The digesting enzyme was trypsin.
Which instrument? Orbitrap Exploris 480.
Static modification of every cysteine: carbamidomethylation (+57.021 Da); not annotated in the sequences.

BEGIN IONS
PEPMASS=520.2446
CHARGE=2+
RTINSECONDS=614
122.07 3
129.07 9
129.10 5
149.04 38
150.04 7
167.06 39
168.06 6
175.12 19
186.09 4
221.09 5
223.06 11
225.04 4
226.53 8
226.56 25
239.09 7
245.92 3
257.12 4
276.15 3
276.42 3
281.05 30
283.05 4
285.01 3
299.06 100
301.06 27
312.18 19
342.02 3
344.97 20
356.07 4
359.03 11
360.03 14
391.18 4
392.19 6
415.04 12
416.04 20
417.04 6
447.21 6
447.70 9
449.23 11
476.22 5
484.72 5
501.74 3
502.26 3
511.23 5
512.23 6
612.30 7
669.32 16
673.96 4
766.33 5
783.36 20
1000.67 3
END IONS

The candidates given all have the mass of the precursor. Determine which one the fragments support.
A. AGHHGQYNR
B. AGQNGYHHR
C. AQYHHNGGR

Choose B, AGQNGYHHR.

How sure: firm
Fragment matches: {"175.12": "y1 +R", "312.18": "y2 +H", "449.23": "y3 +H", "612.30": "y4 +Y", "669.32": "y5 +G", "783.36": "y6 +N", "392.19": "y6 2+", "484.72": "y8 2+ +GQ", "129.07": "b2 +AG", "257.12": "b3 +Q", "766.33": "y6-NH3", "447.70": "y7-NH3 2+", "476.22": "y8-NH3 2+", "511.23": "p-H2O 2+"}